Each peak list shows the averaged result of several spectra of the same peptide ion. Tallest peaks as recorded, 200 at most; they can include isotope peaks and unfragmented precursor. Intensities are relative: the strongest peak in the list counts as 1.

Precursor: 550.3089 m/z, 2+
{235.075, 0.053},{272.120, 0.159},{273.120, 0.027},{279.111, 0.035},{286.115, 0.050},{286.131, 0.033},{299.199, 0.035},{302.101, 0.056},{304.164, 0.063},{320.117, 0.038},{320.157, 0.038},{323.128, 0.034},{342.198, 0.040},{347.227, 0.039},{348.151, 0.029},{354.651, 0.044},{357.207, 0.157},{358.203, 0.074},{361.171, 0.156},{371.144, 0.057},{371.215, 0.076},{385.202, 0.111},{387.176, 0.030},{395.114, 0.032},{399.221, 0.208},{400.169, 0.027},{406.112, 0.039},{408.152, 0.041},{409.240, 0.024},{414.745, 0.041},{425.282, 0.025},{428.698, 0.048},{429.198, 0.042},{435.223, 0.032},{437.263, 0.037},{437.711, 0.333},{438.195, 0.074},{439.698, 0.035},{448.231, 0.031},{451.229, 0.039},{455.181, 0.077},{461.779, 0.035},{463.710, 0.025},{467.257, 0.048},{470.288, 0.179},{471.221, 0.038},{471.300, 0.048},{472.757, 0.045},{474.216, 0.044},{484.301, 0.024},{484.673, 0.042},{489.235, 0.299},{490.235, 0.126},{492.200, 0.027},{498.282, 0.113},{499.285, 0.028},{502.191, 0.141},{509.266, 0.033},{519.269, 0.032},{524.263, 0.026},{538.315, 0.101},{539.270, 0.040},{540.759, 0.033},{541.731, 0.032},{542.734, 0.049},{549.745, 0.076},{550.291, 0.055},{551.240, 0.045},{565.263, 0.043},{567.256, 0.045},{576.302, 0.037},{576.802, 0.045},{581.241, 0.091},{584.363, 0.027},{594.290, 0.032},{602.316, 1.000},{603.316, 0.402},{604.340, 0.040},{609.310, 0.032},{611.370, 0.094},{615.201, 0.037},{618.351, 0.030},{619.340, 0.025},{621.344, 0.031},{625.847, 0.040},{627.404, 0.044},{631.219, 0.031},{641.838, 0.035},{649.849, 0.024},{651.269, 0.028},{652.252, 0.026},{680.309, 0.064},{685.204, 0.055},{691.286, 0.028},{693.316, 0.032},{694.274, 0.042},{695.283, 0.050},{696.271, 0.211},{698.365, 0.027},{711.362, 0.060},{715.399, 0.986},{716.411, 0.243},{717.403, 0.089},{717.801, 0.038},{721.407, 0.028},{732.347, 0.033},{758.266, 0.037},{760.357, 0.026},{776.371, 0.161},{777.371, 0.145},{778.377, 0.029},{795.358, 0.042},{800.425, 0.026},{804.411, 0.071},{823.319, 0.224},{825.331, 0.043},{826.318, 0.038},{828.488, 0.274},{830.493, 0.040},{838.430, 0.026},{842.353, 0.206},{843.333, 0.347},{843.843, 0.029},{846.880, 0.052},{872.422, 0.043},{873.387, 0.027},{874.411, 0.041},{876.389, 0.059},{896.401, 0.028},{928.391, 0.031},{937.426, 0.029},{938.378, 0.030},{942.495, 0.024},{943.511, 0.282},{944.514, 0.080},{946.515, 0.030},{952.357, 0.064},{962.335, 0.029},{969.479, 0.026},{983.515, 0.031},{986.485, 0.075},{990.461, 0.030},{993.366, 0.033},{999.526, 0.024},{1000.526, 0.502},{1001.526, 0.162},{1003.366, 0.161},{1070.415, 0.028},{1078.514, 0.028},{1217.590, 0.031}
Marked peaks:
m/z 489.235: y4+
m/z 602.316: y5+
m/z 715.399: y6+
m/z 358.203: y6++
m/z 828.488: y7+
m/z 414.745: y7++
m/z 943.511: y8+
m/z 1000.526: y9+
m/z 272.120: b3+
m/z 385.202: b4+
m/z 498.282: b5+
m/z 611.370: b6+
m/z 471.221: y4-H2O+
m/z 698.365: y6-NH3+
m/z 721.407: b7-H2O+
m/z 357.207: a4+
m/z 470.288: a5+
m/z 286.131: internal GDI
m/z 342.198: internal DIL
m/z 399.221: internal GDIL
m/z 273.120: b3+ isotope
m/z 490.235: y4+ isotope
m/z 499.285: b5+ isotope
m/z 603.316: y5+ isotope
m/z 716.411: y6+ isotope
m/z 717.403: y6+ 2nd isotope
m/z 944.514: y8+ isotope
m/z 1001.526: y9+ isotope
Top hit: VGDILLQGER [99%]
Mods: none
Elemental formula: C47H82N14O16
Calculated mass: 1098.6033 Da
Share of listed intensity explained: 47%
Bonds covered: 6 of 9

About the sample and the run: Taxon: Zea mays. How were the ions fragmented? By CID.